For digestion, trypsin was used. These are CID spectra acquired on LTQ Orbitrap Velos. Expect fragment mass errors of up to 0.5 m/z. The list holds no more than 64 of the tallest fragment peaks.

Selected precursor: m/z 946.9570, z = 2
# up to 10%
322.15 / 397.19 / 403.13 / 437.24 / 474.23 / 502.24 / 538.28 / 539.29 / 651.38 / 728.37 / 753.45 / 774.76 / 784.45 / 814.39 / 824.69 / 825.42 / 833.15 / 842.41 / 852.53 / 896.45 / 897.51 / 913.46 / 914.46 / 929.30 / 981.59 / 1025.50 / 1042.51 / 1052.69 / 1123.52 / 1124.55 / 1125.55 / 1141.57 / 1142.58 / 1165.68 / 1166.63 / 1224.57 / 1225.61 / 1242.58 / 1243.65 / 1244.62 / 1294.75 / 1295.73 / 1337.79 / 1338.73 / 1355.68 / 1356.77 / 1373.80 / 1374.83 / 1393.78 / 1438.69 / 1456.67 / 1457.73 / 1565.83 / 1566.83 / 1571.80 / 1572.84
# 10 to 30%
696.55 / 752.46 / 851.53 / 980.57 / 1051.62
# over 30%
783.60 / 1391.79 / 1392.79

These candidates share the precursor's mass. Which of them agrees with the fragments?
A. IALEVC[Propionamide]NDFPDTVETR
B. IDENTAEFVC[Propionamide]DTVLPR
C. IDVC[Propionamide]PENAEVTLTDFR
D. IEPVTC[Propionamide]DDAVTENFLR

IDVC[Propionamide]PENAEVTLTDFR, choice C. Counting the matched b and y ions gives 2 for A, 1 for B, 25 for C and 1 for D.

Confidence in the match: 90%
Marked peaks: {"y2": 322.15, "y3": 437.24, "y4": 538.28, "y5": 651.38, "y6": 752.46, "y7": 851.53, "y8": 980.57, "y9": 1051.62, "y10": 1165.68, "y11": 1294.75, "y12": 1391.79, "y12²⁺": 696.55, "y13": 1565.83, "y13²⁺": 783.60, "y14²⁺": 833.15, "b4": 502.24, "b6": 728.37, "b7": 842.41, "b8": 913.46, "b9": 1042.51, "b10": 1141.57, "b11": 1242.58, "b12": 1355.68, "b14": 1571.80, "y12-H2O": 1373.80, "y12-NH3": 1374.83, "b7-NH3": 825.42, "b8-NH3": 896.45, "b9-NH3": 1025.50, "b10-H2O": 1123.52, "b10-NH3": 1124.55, "b11-H2O": 1224.57, "b12-H2O": 1337.79, "a4": 474.23, "y4 iso1": 539.29, "y6 iso1": 753.45, "y7 iso1": 852.53, "b8-NH3 iso1": 897.51, "b8 iso1": 914.46, "y8 iso1": 981.59, "y9 iso1": 1052.69, "b10-NH3 iso1": 1125.55, "b10 iso1": 1142.58, "y10 iso1": 1166.63, "b11 iso1": 1243.65, "y11 iso1": 1295.73, "b12 iso1": 1356.77, "y12 iso1": 1392.79, "y13 iso1": 1566.83, "b14 iso1": 1572.84}